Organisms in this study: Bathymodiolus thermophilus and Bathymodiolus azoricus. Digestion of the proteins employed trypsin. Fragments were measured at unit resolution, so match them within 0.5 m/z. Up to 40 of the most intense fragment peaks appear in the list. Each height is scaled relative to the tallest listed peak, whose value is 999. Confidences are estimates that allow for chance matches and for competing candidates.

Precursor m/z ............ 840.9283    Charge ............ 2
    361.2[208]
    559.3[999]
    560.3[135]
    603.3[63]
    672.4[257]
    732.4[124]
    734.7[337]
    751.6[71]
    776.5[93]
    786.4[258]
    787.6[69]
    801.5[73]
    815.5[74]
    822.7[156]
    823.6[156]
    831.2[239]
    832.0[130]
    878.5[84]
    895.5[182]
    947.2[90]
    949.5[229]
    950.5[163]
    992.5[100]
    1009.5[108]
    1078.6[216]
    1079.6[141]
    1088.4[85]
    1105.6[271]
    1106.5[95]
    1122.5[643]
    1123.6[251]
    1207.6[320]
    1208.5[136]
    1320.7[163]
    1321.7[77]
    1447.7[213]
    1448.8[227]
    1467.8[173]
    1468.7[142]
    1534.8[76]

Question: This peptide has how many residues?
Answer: The peptide has 14 residues.

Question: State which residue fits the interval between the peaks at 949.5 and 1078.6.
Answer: Observed 129.1, residue mass 129.0, matched to glutamate (E).

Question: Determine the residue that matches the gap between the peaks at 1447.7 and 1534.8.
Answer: The gap amounts to 87.1; the matching residue is serine (S) at residue mass 87.0.

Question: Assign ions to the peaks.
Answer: y5 = 559.3, y6 +L = 672.4, y7 +N = 786.4, y8 +Y = 949.5, y9 +E = 1078.6, y10 +E = 1207.6, y11 +I = 1320.7, y12 +F = 1467.8, y12^2 = 734.7, b3 +NVF = 361.2, b5 +IE = 603.3, b6 +E = 732.4, b7 +Y = 895.5, b8 +N = 1009.5, b9 +L = 1122.5, b12 +PDI = 1447.7, b13 +S = 1534.8, b7-NH3 = 878.5, b8-NH3 = 992.5, b9-NH3 = 1105.6, y5 M+1 = 560.3, y7 M+1 = 787.6, y8 M+1 = 950.5, y9 M+1 = 1079.6, b9-NH3 M+1 = 1106.5, b9 M+1 = 1123.6, y10 M+1 = 1208.5, y11 M+1 = 1321.7, b12 M+1 = 1448.8, y12 M+1 = 1468.7

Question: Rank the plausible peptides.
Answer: NVFIEEYNLPDISK, probability 0.99